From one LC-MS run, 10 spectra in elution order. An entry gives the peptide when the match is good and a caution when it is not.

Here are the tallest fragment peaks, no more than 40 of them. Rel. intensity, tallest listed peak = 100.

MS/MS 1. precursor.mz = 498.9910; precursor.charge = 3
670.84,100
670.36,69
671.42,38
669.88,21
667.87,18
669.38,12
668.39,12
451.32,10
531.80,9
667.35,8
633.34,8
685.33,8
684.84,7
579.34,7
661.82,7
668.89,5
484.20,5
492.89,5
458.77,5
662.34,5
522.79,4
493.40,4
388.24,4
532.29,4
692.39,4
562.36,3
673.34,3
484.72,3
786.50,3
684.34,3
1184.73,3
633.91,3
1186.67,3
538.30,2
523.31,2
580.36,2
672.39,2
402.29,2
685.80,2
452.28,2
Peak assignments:
y1 +K[+304.2071]	451.32
y2 +Q	579.34
y3 +L	692.39
b4++	402.29
b5++ +L	458.77
b6++ +Q	522.79
y2-NH3	562.36
b3-NH3	673.34
b4-NH3	786.50
a3	662.34
y1 iso1	452.28
y2 iso1	580.36
Interpretation: [+304.2071]-RQTLLQK[+304.2071] (strong, 90%)
PTMs: a TMTpro tag on the N-terminus and a TMTpro tag on K7; Formula: C54[13C]14H121N15[15N]4O17

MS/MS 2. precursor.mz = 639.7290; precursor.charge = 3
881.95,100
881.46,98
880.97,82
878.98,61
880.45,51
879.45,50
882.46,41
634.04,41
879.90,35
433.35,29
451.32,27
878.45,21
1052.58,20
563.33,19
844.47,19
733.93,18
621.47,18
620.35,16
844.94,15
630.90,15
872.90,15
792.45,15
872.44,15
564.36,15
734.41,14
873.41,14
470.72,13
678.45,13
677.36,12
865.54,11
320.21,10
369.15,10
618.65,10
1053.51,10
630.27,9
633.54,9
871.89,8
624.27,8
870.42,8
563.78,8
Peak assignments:
y1 +K[+304.2071]	451.32
y3 +NL	678.45
y4 +N	792.45
y6 +PY	1052.58
b1++ +[+304.2071]-K[+304.2071]	369.15
b2 +Q	865.54
b4++ +PY	563.33
b5++ +N	620.35
b6++ +N	677.36
b7++ +L	733.93
b2++ or y1-H2O	433.35
precursor-H2O+++	634.04
y6 iso1	1053.51
Interpretation: [+304.2071]-K[+304.2071]QPYNNLK[+304.2071] (very strong, 99%)
PTMs: a TMTpro tag on the N-terminus, a TMTpro tag on K1 and a TMTpro tag on K8; Formula: C69[13C]21H148N16[15N]6O22

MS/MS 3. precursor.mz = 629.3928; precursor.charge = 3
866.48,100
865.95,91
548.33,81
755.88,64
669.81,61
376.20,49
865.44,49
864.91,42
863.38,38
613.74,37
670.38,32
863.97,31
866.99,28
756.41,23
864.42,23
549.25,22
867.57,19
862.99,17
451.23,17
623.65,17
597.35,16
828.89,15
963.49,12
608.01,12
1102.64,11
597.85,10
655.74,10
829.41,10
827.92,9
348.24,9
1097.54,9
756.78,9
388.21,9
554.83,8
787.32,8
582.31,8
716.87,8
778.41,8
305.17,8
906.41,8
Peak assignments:
y1 +K[+304.2071]	451.23
y2 +P	548.33
y4++ +QK[+304.2071]	554.83
y8++	755.88
b1 +[+304.2071]-A	376.20
b5	778.41
b6 +Q	906.41
b7++ +K[+304.2071]	669.81
a1	348.24
precursor-H2O+++	623.65
y2 iso1	549.25
Interpretation: [+304.2071]-APSFAQK[+304.2071]PK[+304.2071] (very strong, 99%)
PTMs: a TMTpro tag on the N-terminus, a TMTpro tag on K7 and a TMTpro tag on K9; Formula: C69[13C]21H147N15[15N]6O21

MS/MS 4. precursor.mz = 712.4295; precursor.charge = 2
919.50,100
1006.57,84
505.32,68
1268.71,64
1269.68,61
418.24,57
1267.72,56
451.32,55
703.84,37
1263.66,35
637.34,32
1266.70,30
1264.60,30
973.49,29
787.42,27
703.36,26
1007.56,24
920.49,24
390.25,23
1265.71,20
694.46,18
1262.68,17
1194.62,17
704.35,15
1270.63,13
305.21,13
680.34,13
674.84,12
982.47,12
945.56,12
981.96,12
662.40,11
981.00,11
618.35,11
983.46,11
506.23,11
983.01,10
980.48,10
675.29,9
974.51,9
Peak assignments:
y1 +K[+304.2071]	451.32
y2 +W	637.34
y5 +PNA	919.50
y6 +S	1006.57
b1 +[+304.2071]-L	418.24
b2 +S	505.32
b5 +PNA	787.42
b6 +W	973.49
a1	390.25
a6	945.56
precursor-H2O++	703.36
b2 iso1	506.23
y5 iso1	920.49
b6 iso1	974.51
y6 iso1	1007.56
Interpretation: [+304.2071]-LSPNAWK[+304.2071] (weak, 50%)

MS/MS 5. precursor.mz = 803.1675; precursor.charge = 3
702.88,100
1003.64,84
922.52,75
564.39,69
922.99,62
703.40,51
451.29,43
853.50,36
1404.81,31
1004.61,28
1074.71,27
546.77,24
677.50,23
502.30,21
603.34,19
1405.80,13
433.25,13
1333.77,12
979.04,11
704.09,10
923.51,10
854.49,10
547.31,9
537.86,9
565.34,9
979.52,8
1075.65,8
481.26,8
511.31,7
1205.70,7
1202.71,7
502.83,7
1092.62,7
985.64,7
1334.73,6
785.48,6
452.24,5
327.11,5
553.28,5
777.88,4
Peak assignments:
y1 +K[+304.2071]	451.29
y2 +L	564.39
y3 +I	677.50
y6 +PTQ	1003.64
y7 +A	1074.71
y8 +Q	1202.71
y12++	777.88
b1 +[+304.2071]-Q	433.25
b5	853.50
b7++ +PA	511.31
b8 +A	1092.62
b8++	546.77
b9 +L	1205.70
b9++	603.34
b10 +Q	1333.77
b11 +A	1404.81
b11++	702.88
b15++	922.52
b16++ +L	979.04
y6-H2O	985.64
a2 or y6++	502.30
y7++ or b8-H2O++	537.86
y1 iso1	452.24
y2 iso1	565.34
b5 iso1	854.49
b10 iso1	1334.73
b11 iso1	1405.80
Interpretation: [+304.2071]-QPPLLPAALQAPTQILK[+304.2071] (very strong, 99%)
PTMs: a TMTpro tag on the N-terminus and a TMTpro tag on K17; Formula: C100[13C]14H193N23[15N]4O28

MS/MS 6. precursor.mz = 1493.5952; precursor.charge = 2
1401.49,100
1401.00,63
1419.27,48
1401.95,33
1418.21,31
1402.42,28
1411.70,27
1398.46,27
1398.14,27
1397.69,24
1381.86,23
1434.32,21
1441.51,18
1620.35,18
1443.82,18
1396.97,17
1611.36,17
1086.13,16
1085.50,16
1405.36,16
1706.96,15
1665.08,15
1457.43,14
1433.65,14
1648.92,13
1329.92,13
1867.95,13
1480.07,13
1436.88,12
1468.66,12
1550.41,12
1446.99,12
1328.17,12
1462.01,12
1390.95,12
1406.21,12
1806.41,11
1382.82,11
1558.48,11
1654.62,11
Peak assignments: -
Interpretation: no reliable match

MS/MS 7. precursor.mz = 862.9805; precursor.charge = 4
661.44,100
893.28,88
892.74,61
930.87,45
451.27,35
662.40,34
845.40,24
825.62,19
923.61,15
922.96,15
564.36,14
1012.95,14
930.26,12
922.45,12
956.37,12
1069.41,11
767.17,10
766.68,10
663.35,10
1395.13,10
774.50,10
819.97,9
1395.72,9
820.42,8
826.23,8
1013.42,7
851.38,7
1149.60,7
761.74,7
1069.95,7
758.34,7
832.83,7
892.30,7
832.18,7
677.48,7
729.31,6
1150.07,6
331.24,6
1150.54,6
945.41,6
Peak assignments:
y1 +K[+304.2071]	451.27
y2 +I	564.36
y3 +P	661.44
y3++	331.24
y4 +L	774.50
b14++	922.96
b18++	1149.60
b22++	1395.13
y3 iso1	662.40
Interpretation: [+304.2071]-ISSLMHVPPSLFTEPNEISQYLPIK[+304.2071] (strong, 90%)
PTMs: a TMTpro tag on the N-terminus and a TMTpro tag on K25; Formula: C147[13C]14H256N32[15N]4O44S

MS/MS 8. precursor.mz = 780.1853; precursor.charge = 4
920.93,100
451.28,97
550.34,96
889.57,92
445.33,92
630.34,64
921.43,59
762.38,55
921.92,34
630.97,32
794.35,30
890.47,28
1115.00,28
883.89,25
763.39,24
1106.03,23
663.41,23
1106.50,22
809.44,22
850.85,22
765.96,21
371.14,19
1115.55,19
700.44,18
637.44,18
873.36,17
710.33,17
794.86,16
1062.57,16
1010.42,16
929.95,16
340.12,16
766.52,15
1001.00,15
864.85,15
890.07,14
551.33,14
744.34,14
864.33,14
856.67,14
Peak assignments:
y1 +K[+304.2071]	451.28
y2 +V	550.34
y3 +L	663.41
y5 +PE	889.57
y5++	445.33
y8++ +C[+57.0215]PL	630.34
y11++ +GTI	765.96
b7	1062.57
b11++	794.35
b14++ +GTI	929.95
b17++ +C[+57.0215]PL	1115.00
b14-H2O++	920.93
b15-H2O++	1001.00
b17-H2O++	1106.03
y13++ or b13++	873.36
y2 iso1	551.33
Interpretation: [+304.2071]-FIVVEGLYM[+15.9949]NTGTIC[+57.0215]PLPELVK[+304.2071] (strong, 90%)
PTMs: a TMTpro tag on the N-terminus, oxidation on M9, carbamidomethylation on C15 and a TMTpro tag on K22; Formula: C131[13C]14H235N27[15N]4O39S2

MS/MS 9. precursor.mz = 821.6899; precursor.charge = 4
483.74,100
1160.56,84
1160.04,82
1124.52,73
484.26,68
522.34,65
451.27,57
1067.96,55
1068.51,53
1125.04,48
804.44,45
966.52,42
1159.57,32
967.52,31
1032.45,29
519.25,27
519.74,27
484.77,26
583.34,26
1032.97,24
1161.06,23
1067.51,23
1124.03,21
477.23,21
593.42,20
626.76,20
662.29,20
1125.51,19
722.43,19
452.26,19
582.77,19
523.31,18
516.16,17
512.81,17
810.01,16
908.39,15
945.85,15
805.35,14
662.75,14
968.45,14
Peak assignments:
y1 +K[+304.2071]	451.27
y2 +A	522.34
y3 +A	593.42
y4 +E	722.43
y6 +PM[+15.9949]	966.52
y6++	483.74
y7++ +A	519.25
y14++	908.39
b17++	1032.45
b18++ +A	1067.96
b19++ +L	1124.52
b20++ +A	1160.04
y1 iso1	452.26
y2 iso1	523.31
y6 iso1	967.52
Interpretation: [+304.2071]-TSLYLAASASAEFFADIALAPM[+15.9949]EAAK[+304.2071] (strong, 90%)
PTMs: a TMTpro tag on the N-terminus, oxidation on M22 and a TMTpro tag on K26; Formula: C137[13C]14H237N29[15N]4O45S

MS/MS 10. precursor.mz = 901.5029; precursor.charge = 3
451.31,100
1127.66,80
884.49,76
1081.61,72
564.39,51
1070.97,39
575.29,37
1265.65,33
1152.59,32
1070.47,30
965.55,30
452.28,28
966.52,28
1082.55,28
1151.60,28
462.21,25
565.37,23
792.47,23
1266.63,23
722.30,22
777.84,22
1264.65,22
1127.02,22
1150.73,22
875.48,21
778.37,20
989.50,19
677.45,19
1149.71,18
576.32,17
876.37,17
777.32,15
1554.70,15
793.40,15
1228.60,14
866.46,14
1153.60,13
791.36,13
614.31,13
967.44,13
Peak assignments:
y1 +K[+304.2071]	451.31
y2 +I	564.39
y3 +L	677.45
y4 +D	792.47
y7 +PLF	1149.71
y7++	575.29
b6	965.55
b7 +W	1151.60
b8 +L	1264.65
b11++ +SDS	777.84
b16++	1070.47
b17++ +I	1127.02
a5	866.46
y1 iso1	452.28
y4 iso1	793.40
Interpretation: [+304.2071]-IM[+15.9949]ESLAWLSDSPLFDLIK[+304.2071] (very strong, 99%)
PTMs: a TMTpro tag on the N-terminus, oxidation on M2 and a TMTpro tag on K18; Formula: C113[13C]14H202N22[15N]4O35S

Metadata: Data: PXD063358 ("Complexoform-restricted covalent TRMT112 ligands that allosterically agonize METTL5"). The biological material was derived from Homo sapiens. Experimental condition: strain: Ramos; material: cells; extract: streptavidin enrichment of probe-labelled proteins (protein-directed ABPP); method: TMT multiplex, MS3, Orbitrap; multiplexed conditions: DMSO or competitors FWG-1A, FWG-1B, FWG-2A, FWG-2B (50 µM, 3 h) followed by alkyne probes FWG-3A, FWG-3B, FWG-4A, FWG-4B (10 µM, 1 h); fraction: 10. The digestion used trypsin. The data were collected using CID fragmentation. MS2 resolution: low (0.5 m/z tolerance).